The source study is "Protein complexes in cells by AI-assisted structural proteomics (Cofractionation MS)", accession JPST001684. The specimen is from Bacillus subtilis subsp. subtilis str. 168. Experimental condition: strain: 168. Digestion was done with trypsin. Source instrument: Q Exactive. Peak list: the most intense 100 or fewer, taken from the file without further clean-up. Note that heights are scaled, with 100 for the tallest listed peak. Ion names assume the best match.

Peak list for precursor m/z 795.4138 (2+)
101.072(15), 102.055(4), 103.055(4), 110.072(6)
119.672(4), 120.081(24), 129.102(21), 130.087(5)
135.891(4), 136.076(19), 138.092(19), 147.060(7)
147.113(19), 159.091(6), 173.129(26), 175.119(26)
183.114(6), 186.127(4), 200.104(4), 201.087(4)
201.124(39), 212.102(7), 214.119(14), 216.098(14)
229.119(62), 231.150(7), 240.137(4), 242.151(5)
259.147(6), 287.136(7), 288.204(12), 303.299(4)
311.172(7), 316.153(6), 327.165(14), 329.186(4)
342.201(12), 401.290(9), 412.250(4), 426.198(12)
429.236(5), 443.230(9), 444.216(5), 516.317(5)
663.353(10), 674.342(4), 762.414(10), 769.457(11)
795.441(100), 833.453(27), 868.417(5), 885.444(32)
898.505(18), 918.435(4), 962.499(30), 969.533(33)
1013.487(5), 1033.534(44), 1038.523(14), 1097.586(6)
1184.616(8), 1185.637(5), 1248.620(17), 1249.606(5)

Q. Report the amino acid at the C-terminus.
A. Arginine [R].

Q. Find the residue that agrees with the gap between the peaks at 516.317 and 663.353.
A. The observed gap, 147.036, agrees with the residue mass of methionine (M) with oxidation, 147.035.

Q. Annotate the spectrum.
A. y1 +R at 175.119 | y2 +I at 288.204 | y3 +L at 401.290 | y4 +D at 516.317 | y5 +M[+15.9949] at 663.353 | y6 +V at 762.414 | y7 +A at 833.453 | y8 +E at 962.499 | y9 +A at 1033.534 | y11 +SQ at 1248.620 | b2 +ID at 229.119 | b3 +L at 342.201 | b4 +S at 429.236 | y7-CH4SO at 769.457 | y8-CH4SO at 898.505 | y9-CH4SO at 969.533 | a2 at 201.124 | internal-SQA at 287.136 | internal-DLS at 316.153 | immonium Q at 101.072 | immonium E at 102.055

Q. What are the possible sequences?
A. IDLSQAEAVM[+15.9949]DLIR [very high]

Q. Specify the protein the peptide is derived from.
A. tRNA modification GTPase MnmE (mnmE, P25811), residues 125 to 138.

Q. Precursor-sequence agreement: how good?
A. With a calculated m/z of 795.4138, the error comes to 0.0 ppm.

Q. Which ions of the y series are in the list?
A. y1, y2, y3, y4, y5, y6, y7, y8, y9 and y11.